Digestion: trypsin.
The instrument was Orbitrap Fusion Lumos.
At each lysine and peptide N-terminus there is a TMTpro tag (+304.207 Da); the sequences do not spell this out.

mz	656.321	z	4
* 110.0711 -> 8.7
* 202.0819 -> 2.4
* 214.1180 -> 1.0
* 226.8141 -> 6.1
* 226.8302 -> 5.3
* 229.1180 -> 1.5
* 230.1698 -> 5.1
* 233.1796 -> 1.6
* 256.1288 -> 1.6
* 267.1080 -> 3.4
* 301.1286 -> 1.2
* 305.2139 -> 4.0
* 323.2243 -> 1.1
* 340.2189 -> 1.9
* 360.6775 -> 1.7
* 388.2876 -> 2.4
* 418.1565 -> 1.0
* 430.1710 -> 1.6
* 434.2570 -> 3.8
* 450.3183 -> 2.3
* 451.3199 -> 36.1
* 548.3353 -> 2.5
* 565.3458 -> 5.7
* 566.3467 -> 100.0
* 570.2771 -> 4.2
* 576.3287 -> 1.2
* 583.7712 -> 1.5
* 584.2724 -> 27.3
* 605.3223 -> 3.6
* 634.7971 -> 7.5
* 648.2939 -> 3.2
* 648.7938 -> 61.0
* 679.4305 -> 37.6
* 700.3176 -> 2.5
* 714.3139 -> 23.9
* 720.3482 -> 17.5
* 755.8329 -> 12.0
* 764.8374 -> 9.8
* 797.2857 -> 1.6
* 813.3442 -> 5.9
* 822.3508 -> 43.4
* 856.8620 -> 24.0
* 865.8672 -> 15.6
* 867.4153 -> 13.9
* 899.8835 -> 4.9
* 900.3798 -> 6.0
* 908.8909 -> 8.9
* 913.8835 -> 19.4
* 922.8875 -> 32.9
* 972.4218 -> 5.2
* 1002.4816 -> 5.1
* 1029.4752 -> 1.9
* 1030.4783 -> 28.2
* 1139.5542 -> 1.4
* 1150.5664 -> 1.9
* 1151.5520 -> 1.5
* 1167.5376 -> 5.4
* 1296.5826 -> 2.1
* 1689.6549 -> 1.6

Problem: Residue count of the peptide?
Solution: Residues: 17.

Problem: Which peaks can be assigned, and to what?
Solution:
| m/z | ion |
|---|---|
| 110.0711 | imm H |
| 202.0819 | int SN |
| 214.1180 | int NV |
| 229.1180 | int ID |
| 267.1080 | int HE |
| 301.1286 | int YH |
| 305.2139 | cleaved tag |
| 340.2189 | y3^2 |
| 418.1565 | int TDSN |
| 430.1710 | int YHE |
| 434.2570 | b1 |
| 451.3199 | y1 |
| 548.3353 | y2-18 |
| 566.3467 | y2 |
| 584.2724 | b7^2 |
| 605.3223 | b3 |
| 648.7938 | b8^2 |
| 679.4305 | y3 |
| 714.3139 | b9^2 |
| 720.3482 | b4 |
| 755.8329 | b10-18^2 |
| 764.8374 | b10^2 |
| 813.3442 | b11-18^2 |
| 822.3508 | b11^2 |
| 856.8620 | b12-18^2 |
| 865.8672 | b12^2 |
| 867.4153 | b5 |
| 913.8835 | b13-18^2 |
| 922.8875 | b13^2 |
| 972.4218 | b14^2 |
| 1002.4816 | a6 |
| 1030.4783 | b6 |
| 1167.5376 | b7 |
| 1296.5826 | b8 |

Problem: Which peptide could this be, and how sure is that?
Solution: EGNDFYHEMTDSNVIDK (confidence 0.99)